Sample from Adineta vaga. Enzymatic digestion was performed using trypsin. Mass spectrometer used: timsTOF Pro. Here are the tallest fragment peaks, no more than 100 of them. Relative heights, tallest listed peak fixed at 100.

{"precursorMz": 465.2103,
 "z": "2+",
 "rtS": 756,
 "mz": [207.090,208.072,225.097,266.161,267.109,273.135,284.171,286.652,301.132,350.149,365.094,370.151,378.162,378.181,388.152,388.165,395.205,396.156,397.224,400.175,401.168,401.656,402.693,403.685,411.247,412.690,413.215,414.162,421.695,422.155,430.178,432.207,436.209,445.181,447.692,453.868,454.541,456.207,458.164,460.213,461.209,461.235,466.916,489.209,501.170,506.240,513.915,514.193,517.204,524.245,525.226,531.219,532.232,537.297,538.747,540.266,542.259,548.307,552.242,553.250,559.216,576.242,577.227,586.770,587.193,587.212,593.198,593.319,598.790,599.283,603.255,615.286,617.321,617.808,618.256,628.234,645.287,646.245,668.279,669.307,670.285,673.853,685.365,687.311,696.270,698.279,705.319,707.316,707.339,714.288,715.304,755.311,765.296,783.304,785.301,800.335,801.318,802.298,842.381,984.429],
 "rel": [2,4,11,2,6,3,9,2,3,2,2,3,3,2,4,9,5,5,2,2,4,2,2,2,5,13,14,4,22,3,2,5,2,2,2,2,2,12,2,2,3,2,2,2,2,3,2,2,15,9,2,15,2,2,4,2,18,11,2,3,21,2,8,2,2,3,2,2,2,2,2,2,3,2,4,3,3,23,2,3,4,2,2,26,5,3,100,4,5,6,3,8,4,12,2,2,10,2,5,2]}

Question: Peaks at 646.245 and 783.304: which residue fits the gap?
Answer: A difference of 137.059 is observed; it matches histidine (H), residue mass 137.059.

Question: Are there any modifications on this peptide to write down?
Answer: The answer is no.

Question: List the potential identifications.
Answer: SHYEEHK
Confidence: confident

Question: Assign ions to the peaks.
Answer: b2-H2O = 207.090 | b2 = 225.097 | y2-H2O = 266.161 | int EH = 267.109 | int HY-CO = 273.135 | y2 = 284.171 | int HY = 301.132 | b3-H2O = 370.151 | b3 = 388.165 | y3-H2O = 395.205 | y6-H2O²⁺ = 412.690 | y3 = 413.215 | y6²⁺ = 421.695 | int YEE = 422.155 | prec-H2O²⁺ = 456.207 | a4 = 489.209 | b4 = 517.204 | y4-H2O = 524.245 | y4-NH3 = 525.226 | y4 = 542.259 | int HYEE = 559.216 | a5 = 618.256 | b5-H2O = 628.234 | b5 = 646.245 | y5-H2O = 687.311 | y5 = 705.319 | a6 = 755.311 | b6-H2O = 765.296 | b6 = 783.304 | y6 = 842.381

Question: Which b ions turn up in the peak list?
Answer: b2, b3, b4, b5 and b6.

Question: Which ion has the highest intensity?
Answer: At m/z 705.319 the ion is y5, which denotes the last 5 residues (YEEHK), charge 1+.

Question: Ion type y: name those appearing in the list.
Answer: y2, y3, y4, y5 and y6.

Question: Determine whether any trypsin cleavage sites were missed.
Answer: No.